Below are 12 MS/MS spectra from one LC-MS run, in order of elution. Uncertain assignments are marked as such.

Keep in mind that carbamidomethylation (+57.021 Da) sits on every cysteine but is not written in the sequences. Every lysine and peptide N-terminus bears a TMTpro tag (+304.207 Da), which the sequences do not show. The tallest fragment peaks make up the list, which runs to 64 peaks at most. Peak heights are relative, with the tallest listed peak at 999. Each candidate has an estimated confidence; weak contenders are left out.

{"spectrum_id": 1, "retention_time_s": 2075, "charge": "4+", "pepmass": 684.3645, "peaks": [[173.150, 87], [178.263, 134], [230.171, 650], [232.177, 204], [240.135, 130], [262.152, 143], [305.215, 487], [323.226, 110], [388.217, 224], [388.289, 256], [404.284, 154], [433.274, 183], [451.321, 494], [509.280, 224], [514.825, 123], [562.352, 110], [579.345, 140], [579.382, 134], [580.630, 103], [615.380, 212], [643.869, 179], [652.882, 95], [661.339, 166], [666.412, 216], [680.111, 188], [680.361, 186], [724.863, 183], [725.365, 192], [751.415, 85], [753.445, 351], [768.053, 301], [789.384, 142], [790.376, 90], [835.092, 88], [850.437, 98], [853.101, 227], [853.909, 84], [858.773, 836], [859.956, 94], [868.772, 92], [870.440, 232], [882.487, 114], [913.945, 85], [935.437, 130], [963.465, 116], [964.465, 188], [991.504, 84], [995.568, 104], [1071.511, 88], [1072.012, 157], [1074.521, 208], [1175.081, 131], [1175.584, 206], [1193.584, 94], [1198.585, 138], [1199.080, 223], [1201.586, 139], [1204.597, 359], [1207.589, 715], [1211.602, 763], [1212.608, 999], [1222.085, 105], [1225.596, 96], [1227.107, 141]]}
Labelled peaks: nothing assigned
Sequences that fit: no peptide assigned

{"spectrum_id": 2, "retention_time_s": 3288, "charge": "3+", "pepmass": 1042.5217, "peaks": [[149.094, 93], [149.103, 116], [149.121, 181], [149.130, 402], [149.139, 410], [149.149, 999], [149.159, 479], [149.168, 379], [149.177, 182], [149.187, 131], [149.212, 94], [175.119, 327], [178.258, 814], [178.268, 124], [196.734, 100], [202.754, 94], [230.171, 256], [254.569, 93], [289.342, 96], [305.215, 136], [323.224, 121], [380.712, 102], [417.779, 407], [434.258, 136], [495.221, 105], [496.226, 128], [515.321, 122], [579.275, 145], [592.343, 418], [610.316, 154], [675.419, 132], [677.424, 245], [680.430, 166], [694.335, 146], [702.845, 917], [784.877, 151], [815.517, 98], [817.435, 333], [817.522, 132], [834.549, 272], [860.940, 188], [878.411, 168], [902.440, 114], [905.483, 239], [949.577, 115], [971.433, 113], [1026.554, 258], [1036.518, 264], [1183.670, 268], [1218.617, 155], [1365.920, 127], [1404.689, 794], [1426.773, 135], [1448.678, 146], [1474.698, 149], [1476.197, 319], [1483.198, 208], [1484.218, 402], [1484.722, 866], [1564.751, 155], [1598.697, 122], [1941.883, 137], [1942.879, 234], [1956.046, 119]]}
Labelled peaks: y1 +R at 175.12, y4 +NIK at 834.55, y4^2+ at 417.78, y5 +D at 949.58, y7 +SF at 1183.67, y7^2+ at 592.34, y10 +GAD at 1426.77, y12^2+ +YM at 860.94, b1 +E at 434.26, b4 +RWE at 905.48, b7 +QGQ at 1218.62, b9 +AD at 1404.69, b9^2+ at 702.85, b12^2+ +YMG at 878.41, b14 +AD at 1941.88, b14^2+ at 971.43, y4-NH3 at 817.52, b9-NH3^2+ at 694.34, p-NH3^3+ at 1036.52, whole tag at 305.22, b14 M+1 at 1942.88
Sequences that fit:
  ERWEQGQADYMGADSFDNIKR via the M+1 peak (prob. 99%)
Modified residues: only the fixed ones; Calculated monoisotopic mass: 3123.5329 Da; Intensity explained: 36%

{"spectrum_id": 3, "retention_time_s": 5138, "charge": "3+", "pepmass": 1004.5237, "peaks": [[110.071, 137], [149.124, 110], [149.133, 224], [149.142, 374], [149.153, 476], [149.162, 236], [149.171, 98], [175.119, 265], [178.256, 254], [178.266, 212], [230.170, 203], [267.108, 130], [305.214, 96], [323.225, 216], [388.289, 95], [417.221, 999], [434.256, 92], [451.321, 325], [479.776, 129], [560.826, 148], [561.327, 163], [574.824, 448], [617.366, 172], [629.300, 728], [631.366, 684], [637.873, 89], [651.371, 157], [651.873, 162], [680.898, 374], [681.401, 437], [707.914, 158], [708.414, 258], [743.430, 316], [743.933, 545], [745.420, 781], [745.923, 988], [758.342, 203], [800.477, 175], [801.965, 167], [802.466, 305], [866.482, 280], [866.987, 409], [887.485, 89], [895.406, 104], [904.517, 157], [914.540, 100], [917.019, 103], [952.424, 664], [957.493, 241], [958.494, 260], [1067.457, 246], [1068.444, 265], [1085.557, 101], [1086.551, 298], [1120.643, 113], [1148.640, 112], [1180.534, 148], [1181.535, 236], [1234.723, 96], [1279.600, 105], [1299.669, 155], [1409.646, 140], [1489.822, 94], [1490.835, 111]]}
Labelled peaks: y1 +R at 175.12, y4 +GGQ at 417.22, y6 +PD at 629.30, y7 +E at 758.34, y8 +H at 895.41, y9 +G at 952.42, y10 +D at 1067.46, y11 +L at 1180.53, y12 +V at 1279.60, b5 at 904.52, b7 +PF at 1148.64, b7^2+ at 574.82, b8^2+ +L at 631.37, b9^2+ +V at 680.90, b10 +E at 1489.82, b10^2+ at 745.42, b11^2+ +L at 801.97, b12^2+ +E at 866.48, b5-NH3 at 887.49, a7 at 1120.64, int HE at 267.11, imm H at 110.07, whole tag at 305.21, b9^2+ M+1 at 681.40, b10^2+ M+1 at 745.92, b11^2+ M+1 at 802.47, b12^2+ M+1 at 866.99, y11 M+1 at 1181.54, b10 M+1 at 1490.84
Sequences that fit:
  RDVQTPFLVELEVLDGHEPDGGQR via the M+1 peak (prob. 99%)
Modified residues: only the fixed ones; Calculated monoisotopic mass: 3009.5481 Da; Intensity explained: 57%

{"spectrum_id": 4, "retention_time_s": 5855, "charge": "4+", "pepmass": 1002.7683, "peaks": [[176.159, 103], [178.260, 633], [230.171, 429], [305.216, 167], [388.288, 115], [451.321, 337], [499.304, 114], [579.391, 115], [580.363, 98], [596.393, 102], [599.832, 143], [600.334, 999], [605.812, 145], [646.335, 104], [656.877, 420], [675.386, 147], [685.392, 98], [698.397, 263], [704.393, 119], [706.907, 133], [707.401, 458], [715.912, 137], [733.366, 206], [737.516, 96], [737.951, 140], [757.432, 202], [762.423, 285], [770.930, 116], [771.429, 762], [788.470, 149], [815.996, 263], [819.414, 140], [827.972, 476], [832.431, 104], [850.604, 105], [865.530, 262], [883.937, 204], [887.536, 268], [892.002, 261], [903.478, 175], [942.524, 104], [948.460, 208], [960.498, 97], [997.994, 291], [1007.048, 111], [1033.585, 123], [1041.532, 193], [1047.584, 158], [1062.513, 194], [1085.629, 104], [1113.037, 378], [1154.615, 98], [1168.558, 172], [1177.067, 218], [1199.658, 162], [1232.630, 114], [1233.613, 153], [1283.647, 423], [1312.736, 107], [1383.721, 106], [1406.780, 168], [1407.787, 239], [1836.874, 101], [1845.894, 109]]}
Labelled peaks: y1 +K at 451.32, y2 +E at 580.36, y7^2+ at 605.81, y11^2+ at 819.41, y12^2+ +E at 883.94, y13^2+ +E at 948.46, y14^2+ +V at 997.99, y15^2+ +E at 1062.51, y16^2+ +T at 1113.04, y17^2+ +Q at 1177.07, y18^2+ +L at 1233.61, b1 +K at 737.52, b3^2+ +ME at 499.30, b5 +SD at 1199.66, b5^2+ at 600.33, b6 +L at 1312.74, b6^2+ at 656.88, b7^2+ +T at 707.40, b8^2+ +Q at 771.43, b9^2+ +L at 827.97, b10^2+ +Q at 892.00, b11^2+ +T at 942.52, b12^2+ +E at 1007.05, y17-NH3^2+ at 1168.56, b7-H2O^2+ at 698.40, b13-H2O^2+ at 1047.58, whole tag at 305.22
Sequences that fit:
  KMESDLTQLQTEVEEAVQECRNAEEK via the M+1 peak (prob. 99%)
Modified residues: only the fixed ones; Calculated monoisotopic mass: 4006.0445 Da; Intensity explained: 52%

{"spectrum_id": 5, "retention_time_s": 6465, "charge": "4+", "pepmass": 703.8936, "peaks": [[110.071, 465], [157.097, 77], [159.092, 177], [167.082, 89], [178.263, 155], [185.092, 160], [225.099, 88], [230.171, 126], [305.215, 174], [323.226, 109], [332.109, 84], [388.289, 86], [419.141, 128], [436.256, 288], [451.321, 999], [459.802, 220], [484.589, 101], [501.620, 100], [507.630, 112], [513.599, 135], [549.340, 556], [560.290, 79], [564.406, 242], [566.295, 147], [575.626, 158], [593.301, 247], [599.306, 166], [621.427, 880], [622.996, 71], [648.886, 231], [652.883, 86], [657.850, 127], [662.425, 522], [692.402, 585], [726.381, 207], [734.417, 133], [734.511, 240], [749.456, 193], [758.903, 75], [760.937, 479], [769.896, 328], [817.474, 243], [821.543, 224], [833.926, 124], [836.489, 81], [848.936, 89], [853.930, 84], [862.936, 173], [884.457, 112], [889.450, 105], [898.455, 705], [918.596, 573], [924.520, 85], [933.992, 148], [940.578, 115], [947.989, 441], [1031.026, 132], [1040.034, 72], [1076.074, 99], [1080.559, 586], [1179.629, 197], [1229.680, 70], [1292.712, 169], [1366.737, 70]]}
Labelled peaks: nothing assigned
Sequences that fit: unknown

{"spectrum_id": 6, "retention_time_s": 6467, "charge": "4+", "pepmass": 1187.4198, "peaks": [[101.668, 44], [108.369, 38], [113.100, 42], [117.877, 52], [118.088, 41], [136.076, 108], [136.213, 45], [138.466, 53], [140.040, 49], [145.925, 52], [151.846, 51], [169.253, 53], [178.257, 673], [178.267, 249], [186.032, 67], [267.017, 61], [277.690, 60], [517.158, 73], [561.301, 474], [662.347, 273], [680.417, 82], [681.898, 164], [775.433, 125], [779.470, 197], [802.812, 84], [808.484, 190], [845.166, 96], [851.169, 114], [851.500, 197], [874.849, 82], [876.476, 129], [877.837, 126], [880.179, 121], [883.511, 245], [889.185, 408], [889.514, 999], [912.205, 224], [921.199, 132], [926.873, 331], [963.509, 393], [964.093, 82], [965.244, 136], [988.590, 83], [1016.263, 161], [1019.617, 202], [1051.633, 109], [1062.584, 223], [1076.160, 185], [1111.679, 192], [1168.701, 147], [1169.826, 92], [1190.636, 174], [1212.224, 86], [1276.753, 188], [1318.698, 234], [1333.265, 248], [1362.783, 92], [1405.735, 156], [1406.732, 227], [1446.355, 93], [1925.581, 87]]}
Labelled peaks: y5 at 561.30, y6 +T at 662.35, y7 +I at 775.43, y8 +T at 876.48, y9 +S at 963.51, y10 +V at 1062.58, y11 +Q at 1190.64, y13 +GA at 1318.70, y14 +S at 1405.74, b4 at 1051.63, b7 +PVD at 1362.78, b7^2+ at 681.90, b9^2+ +RP at 808.48, b13^2+ at 1019.62, b14^2+ +I at 1076.16, b15^2+ +A at 1111.68, b16^2+ +N at 1168.70, b16^3+ at 779.47, b17^2+ +S at 1212.22, b18^3+ +Q at 851.17, b19^2+ +N at 1333.27, b19^3+ at 889.19, b20^3+ +I at 926.87, b21^2+ +L at 1446.36, imm Y at 136.08, b18^3+ M+1 at 851.50, b19^3+ M+1 at 889.51, y14 M+1 at 1406.73
Sequences that fit:
  AKNEPVDRPPVLLIANSQNILATYLSGAQVSTITPTSTR via the M+2 peak (prob. 98%)
Modified residues: only the fixed ones; Calculated monoisotopic mass: 4743.6420 Da; Intensity explained: 63%

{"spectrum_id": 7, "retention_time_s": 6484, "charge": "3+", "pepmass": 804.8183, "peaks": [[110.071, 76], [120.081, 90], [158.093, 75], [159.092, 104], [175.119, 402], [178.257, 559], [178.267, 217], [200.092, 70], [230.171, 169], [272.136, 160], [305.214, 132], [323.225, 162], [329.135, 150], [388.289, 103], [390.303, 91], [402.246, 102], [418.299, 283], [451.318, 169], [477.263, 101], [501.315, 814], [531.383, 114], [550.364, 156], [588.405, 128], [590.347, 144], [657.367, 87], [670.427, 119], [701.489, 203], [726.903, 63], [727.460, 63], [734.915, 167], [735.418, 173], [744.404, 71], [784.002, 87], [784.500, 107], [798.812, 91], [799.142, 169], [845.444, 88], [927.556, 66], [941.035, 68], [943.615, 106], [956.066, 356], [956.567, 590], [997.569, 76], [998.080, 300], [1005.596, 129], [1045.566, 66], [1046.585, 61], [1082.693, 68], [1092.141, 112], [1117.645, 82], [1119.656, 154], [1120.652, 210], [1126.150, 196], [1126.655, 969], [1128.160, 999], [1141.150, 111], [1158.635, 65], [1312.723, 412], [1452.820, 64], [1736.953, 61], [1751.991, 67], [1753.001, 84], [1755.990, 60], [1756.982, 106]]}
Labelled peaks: y1 +R at 175.12, y3 +LN at 402.25, y4 +V at 501.32, y6 +QD at 744.40, y7 +T at 845.44, y9 +SL at 1045.57, y12 +PGL at 1312.72, y13^2+ +R at 734.92, y17^2+ at 941.04, y18^2+ +L at 997.57, b1 +L at 418.30, b2 +L at 531.38, b3 +G at 588.41, b4 +L at 701.49, b6 +LE at 943.62, b7^2+ +R at 550.36, b11^2+ at 727.46, b12^2+ +L at 784.00, b15^2+ +TQD at 956.07, b16^2+ +V at 1005.60, y1-NH3 at 158.09, y2-NH3 at 272.14, b7-NH3 at 1082.69, a1 at 390.30, p-NH3^3+ at 798.81, whole tag at 305.21, y13^2+ M+1 at 735.42, b12^2+ M+1 at 784.50, p-NH3^3+ M+1 at 799.14, b15^2+ M+1 at 956.57, y18^2+ M+1 at 998.08
Sequences that fit:
  LLGLLERPGLSLTQDVLNR via the M+1 peak (prob. 99%)
Modified residues: only the fixed ones; Calculated monoisotopic mass: 2410.4232 Da; Intensity explained: 50%

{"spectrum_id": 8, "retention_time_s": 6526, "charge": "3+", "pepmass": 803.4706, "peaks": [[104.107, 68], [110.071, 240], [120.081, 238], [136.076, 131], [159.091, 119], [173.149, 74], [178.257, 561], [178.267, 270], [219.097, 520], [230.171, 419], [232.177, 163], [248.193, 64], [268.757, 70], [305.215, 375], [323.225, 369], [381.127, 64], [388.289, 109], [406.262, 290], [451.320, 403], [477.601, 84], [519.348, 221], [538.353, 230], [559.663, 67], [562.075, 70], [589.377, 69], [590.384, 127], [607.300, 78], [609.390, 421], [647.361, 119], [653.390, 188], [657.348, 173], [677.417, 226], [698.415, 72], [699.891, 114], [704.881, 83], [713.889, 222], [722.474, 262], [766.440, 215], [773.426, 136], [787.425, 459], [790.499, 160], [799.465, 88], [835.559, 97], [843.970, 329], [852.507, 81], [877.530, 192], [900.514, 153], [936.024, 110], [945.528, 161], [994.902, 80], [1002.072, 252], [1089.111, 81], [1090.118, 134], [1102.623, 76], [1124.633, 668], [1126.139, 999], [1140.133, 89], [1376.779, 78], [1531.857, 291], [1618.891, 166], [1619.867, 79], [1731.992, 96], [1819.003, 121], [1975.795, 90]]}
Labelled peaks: y1 +K at 451.32, y2 +S at 538.35, y3 +A at 609.39, y4 +I at 722.47, y5 +I at 835.56, y11 at 1531.86, y11^2+ at 766.44, y12 +S at 1618.89, y13 +L at 1731.99, y14 +S at 1819.00, y15^2+ +A at 945.53, y16^2+ +L at 1002.07, b1 +T at 406.26, b2 +L at 519.35, b3 +A at 590.38, b4 +S at 677.42, b5 +L at 790.50, b6 +S at 877.53, imm F at 120.08, whole tag at 305.22
Sequences that fit:
  TLASLSPETSLFIIASK with a sodium ion in place of a proton (+21.982 Da) (unlocalised) (prob. 90%)

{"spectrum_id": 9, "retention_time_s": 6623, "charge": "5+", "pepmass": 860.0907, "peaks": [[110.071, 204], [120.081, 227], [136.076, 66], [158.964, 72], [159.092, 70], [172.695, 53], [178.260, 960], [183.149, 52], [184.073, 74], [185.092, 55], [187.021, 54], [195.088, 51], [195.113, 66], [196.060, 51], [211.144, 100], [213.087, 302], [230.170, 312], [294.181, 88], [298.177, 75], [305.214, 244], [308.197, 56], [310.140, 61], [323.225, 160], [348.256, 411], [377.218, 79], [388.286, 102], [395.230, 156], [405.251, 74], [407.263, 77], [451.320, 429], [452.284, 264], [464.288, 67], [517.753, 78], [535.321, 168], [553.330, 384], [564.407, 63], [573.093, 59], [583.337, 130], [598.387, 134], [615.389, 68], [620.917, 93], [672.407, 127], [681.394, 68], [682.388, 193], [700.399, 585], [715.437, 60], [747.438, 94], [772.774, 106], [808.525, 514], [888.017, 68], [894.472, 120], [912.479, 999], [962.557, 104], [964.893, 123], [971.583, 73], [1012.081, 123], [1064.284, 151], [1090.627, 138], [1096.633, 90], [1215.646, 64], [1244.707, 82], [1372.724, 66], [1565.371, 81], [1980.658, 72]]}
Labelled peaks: y1 +K at 451.32, y2 +F at 598.39, y4 +PL at 808.53, y5^2+ +K at 620.92, y10^2+ at 888.02, y12^2+ +TF at 1012.08, y15^3+ +HGV at 772.77, y21^3+ at 964.89, b1 +F at 452.28, b2 +T at 553.33, b3 +F at 700.40, b5 +PD at 912.48, b2-H2O at 535.32, b3-H2O at 682.39, b5-H2O at 894.47, a3 at 672.41, int PL-CO at 183.15, int SP at 185.09, int HG at 195.09, int PP at 195.11, int PL at 211.14, int PD at 213.09, int PPV at 294.18, int PLS at 298.18, int PPL at 308.20, int PDP at 310.14, int PPLS at 395.23, int PPPL at 405.25, int PPVL at 407.26, int PPVLG at 464.29, imm H at 110.07, imm F at 120.08, imm Y at 136.08, whole tag at 305.21
Sequences that fit:
  FTFPDPPPLSPPVLGLHGVTFGYEGQKPLFK via the M+1 peak (prob. 90%)
Modified residues: only the fixed ones; Calculated monoisotopic mass: 4294.4016 Da; Intensity explained: 62%

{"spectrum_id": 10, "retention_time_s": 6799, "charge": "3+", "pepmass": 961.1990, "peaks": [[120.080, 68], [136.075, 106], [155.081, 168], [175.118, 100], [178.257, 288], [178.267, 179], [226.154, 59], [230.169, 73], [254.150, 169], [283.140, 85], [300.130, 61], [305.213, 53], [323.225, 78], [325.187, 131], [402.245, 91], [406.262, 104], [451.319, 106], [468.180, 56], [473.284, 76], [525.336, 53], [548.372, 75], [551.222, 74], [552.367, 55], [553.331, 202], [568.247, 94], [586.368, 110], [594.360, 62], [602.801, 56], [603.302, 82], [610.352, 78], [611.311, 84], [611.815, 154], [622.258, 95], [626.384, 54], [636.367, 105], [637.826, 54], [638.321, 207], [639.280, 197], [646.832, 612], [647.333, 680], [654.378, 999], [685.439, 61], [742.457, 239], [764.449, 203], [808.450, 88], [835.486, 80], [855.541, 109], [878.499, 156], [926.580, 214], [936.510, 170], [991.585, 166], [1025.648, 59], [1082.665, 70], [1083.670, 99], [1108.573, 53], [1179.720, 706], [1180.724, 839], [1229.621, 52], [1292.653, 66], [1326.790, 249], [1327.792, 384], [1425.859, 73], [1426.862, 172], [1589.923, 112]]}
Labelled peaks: y1 +R at 175.12, y4 +GGI at 402.25, y5 +A at 473.28, y6 +I at 586.37, y7 +V at 685.44, y8 +G at 742.46, y9 +L at 855.54, y10 +A at 926.58, y11 +V at 1025.65, y12 +G at 1082.67, y13 +P at 1179.72, y14 +F at 1326.79, y15 +V at 1425.86, b1 +T at 406.26, b2 +F at 553.33, b3 +T at 654.38, b5 +PG at 808.45, b6 +Q at 936.51, b10 at 1292.65, b3-H2O at 636.37, a2 at 525.34, a3 at 626.38, int PGV at 254.15, int PGQ at 283.14, int QGN at 300.13, int PGVA at 325.19, int PGQGNN at 568.25, imm F at 120.08, imm Y at 136.08, whole tag at 305.21, y12 M+1 at 1083.67, y13 M+1 at 1180.72, y14 M+1 at 1327.79, y15 M+1 at 1426.86
Sequences that fit:
  TFTPGQGNNAYVFPGVALGVIAGGIR via the M+1 peak (prob. 99%)
Modified residues: only the fixed ones; Calculated monoisotopic mass: 2879.5619 Da; Intensity explained: 59%

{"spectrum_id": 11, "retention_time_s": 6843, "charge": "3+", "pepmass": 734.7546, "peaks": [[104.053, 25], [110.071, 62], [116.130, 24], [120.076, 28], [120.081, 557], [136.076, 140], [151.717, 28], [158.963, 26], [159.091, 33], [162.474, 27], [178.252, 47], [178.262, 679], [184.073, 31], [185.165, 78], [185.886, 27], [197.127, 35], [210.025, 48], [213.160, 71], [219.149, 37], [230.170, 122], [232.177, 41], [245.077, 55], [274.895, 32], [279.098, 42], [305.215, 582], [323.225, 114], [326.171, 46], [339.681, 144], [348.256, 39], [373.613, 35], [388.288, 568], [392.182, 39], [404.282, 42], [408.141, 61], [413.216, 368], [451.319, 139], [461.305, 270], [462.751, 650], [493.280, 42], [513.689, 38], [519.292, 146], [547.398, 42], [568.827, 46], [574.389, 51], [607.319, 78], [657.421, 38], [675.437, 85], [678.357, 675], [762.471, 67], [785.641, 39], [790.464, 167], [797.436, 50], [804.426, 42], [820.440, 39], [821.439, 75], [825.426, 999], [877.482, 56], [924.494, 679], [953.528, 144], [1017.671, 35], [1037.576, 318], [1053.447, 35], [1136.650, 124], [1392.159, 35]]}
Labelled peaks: y1 +K at 451.32, y3 +E(-h2o)I at 675.44, y4 +D at 790.46, y5 +Y at 953.53, b2 +GM at 493.28, b4 +GG at 607.32, b5 +A at 678.36, b6 +F at 825.43, b7 +V at 924.49, b8 +L at 1037.58, b9 +V at 1136.65, y3-H2O at 657.42, a6 at 797.44, int VL-CO at 185.17, int VL at 213.16, int YD at 279.10, int LYD at 392.18, imm M at 104.05, imm F at 120.08, imm Y at 136.08, whole tag at 305.22
Sequences that fit:
  GMGGAFVLVLYDE(-h2o)IK (prob. 80%)
  GMGGAFVLVLYD(-h2o)EIK (prob. 5%)
The peaks do not settle the modification site.

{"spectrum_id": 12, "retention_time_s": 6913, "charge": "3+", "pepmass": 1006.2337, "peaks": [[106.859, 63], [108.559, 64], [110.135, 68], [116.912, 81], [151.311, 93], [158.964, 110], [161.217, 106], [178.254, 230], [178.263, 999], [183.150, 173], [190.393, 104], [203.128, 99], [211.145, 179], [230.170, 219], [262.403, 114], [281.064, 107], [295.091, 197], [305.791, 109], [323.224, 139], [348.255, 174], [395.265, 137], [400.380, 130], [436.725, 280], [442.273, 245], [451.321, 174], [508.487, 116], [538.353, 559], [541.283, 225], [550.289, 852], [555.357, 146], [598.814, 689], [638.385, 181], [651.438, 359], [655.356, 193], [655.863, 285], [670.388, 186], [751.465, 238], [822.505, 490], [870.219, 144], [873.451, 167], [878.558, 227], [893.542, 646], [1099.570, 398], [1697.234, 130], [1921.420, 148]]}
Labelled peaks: y1 +K at 451.32, y2 +S at 538.35, y3 +L at 651.44, y5 +NL at 878.56, b1 +H at 442.27, b2 +L at 555.36, b3 +D at 670.39, b5^2+ +SD at 436.73, b7 +LN at 1099.57, b7^2+ at 550.29, b8^2+ +P at 598.81, b9^2+ +L at 655.36, b7-H2O^2+ at 541.28, int PL-CO at 183.15, int PL at 211.15, int PLLA at 395.27, b9^2+ M+1 at 655.86
Sequences that fit:
  HLDSDLNPLLAVGNCTLNLLSK via the M+1 peak (prob. 95%)
Modified residues: only the fixed ones; Calculated monoisotopic mass: 3014.6720 Da; Intensity explained: 49%

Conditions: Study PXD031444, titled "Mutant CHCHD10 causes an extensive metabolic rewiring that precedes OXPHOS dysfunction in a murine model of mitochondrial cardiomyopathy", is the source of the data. Sample origin: Mus musculus. The sample: material: heart. Enzymatic digestion was performed using trypsin. Fragmentation was carried out by HCD, with Orbitrap Fusion Lumos as the instrument.